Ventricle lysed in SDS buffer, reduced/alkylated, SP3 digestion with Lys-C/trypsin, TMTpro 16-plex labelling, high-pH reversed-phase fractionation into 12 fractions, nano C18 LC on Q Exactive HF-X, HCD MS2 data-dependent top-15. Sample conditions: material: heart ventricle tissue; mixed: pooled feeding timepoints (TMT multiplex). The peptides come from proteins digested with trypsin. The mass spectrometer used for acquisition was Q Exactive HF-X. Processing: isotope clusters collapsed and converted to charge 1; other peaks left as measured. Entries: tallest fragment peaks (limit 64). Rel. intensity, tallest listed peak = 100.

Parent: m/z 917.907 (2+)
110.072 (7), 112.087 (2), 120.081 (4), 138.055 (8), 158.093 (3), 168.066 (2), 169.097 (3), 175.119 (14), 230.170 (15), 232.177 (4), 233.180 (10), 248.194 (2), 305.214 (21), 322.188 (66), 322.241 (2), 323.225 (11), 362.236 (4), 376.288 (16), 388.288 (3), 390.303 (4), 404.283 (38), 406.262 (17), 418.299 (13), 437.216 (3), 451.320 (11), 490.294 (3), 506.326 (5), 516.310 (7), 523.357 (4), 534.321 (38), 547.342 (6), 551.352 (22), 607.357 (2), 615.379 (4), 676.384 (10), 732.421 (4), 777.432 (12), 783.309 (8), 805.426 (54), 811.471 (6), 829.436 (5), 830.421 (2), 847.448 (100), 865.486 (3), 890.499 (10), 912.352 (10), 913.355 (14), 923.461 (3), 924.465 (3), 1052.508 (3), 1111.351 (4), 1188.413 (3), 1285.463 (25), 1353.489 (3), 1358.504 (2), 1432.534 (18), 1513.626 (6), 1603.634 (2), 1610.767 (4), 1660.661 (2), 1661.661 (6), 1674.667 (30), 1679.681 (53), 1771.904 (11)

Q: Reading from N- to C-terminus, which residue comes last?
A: R, that is, arginine.

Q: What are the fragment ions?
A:
- 175.12: y1
- 322.19: y2
- 437.22: y3
- 783.31: y6
- 912.35: y7
- 404.28: b1
- 551.35: b2
- 923.46: b5
- 1052.51: b6
- 1513.63: b10
- 158.09: y1-NH3
- 376.29: a1
- 523.36: a2
- 112.09: immonium R-NH3
- 120.08: immonium F
- 305.21: cleaved tag
- 924.47: b5 iso1

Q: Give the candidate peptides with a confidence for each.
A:
* [TMTpro]-VFPC[Carbamidomethyl]DEC[Carbamidomethyl]GEDFR: firm, 99%

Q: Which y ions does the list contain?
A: y1, y2, y3, y6 and y7.

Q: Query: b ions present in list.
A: b1, b2, b5, b6 and b10.